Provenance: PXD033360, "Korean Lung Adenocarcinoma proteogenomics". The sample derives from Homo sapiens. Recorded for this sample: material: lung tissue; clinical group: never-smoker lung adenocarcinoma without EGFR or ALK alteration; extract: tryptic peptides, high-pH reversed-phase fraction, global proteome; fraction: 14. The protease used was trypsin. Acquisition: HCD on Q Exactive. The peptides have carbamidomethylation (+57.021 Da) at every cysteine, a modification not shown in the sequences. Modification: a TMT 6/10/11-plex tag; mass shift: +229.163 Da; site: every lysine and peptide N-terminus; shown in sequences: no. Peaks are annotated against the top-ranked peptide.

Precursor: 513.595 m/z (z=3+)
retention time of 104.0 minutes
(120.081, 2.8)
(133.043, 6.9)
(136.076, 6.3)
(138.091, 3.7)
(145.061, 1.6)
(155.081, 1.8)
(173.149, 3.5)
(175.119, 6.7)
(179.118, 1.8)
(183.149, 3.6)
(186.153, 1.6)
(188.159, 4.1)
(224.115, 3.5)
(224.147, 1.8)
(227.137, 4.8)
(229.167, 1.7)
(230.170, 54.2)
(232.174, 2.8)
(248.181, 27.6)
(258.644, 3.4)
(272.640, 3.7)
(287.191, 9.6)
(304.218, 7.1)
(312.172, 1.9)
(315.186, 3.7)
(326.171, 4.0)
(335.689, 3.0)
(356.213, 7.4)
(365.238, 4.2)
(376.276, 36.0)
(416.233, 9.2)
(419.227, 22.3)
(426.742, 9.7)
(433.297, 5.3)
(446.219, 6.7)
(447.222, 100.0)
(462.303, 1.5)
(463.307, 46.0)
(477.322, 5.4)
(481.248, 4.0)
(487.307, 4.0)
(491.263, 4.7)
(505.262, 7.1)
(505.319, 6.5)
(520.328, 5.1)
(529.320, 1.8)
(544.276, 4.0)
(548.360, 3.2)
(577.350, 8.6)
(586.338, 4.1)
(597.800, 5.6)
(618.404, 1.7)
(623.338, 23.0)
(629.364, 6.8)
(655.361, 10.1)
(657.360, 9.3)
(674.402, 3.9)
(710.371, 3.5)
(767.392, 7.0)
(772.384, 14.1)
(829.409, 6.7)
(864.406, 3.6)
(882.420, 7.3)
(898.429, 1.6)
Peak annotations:
- b2+, 447.22
- whole tag, 230.17
- y2+, 463.31
- y1+, 376.28
- y3+, 623.34
- a2+, 419.23
- b5+, 772.38
- b1+, 287.19
- b4+, 657.36
- y6+, 882.42
- y5+, 767.39
- imm C(cam), 133.04
- a4+, 629.36
- b6+, 829.41
- int. PLN[+0.9840], 326.17
- b3+, 544.28
- y6-H2O+, 864.41
- y4+, 710.37
- y3++, 312.17
- int. GS, 145.06
- b7-H2O+, 898.43
Ranking:
1. GCPLN[+0.9840]GSCSK: confident
Modified residues: deamidation on N5 | Matched intensity: 63% | Backbone bonds with an ion: 9 of 9 | Neutral mass: 1537.763 Da | Stretches of unproven order: none